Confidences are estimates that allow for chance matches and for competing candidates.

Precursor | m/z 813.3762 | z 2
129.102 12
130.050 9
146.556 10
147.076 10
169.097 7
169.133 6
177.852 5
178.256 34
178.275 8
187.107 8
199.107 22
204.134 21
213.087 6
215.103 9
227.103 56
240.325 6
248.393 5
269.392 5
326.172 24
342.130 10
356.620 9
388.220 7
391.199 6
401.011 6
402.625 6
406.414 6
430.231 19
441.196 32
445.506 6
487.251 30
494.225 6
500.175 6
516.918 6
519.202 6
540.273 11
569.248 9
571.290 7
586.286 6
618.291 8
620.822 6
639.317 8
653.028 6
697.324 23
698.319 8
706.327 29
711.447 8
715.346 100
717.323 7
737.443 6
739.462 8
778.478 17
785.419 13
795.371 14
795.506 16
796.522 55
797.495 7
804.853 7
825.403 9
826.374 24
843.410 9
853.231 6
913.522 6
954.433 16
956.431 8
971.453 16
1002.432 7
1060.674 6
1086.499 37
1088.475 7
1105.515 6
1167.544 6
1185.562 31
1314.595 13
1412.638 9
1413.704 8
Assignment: VDPEVDQQPMGPEGK
P(correct): 99%
Mods: none | Precursor error: -1.5 ppm | Protein match: POZ-, AT hook-, and zinc finger-containing protein 1 (PATZ1, Q9HBE1) | Protein positions: 673-687 | Organism: Homo sapiens | Precursor neutral mass: 1624.738 Da | Residues whose order the peaks leave open: V1-D2, P12-E13, G14-K15
Fragment ions: y1-H2O+ = 129.102 | a2+ = 187.107 | PE-CO internal = 199.107 | y2+ = 204.134 | DP internal = 213.087 | b2+ = 215.103 | PE internal = 227.103 | PEV internal = 326.172 | DPE internal = 342.130 | y4+ = 430.231 | b4+ = 441.196 | y5+ = 487.251 | b5+ = 540.273 | y6+ = 618.291 | y7-H2O+ = 697.324 | y7-NH3+ = 698.319 | y13++ = 706.327 | y7+ = 715.346 | prec-NH3++ = 804.853 | y8-H2O+ = 825.403 | y8-NH3+ = 826.374 | y8+ = 843.410 | y9-NH3+ = 954.433 | y9+ = 971.453 | y10+ = 1086.499 | y11-H2O+ = 1167.544 | y11+ = 1185.562 | y12+ = 1314.595

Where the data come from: Organism(s): Homo sapiens. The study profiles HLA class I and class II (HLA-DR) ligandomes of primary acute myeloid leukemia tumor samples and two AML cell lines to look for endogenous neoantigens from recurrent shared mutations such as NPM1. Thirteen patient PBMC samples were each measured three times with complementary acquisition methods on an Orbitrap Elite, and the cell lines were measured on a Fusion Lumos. Experimental condition: clinical group: acute myeloid leukemia; extract: HLA-bound peptides (immunoprecipitation). Digestion enzyme: none used. Fragmentation mode: HCD.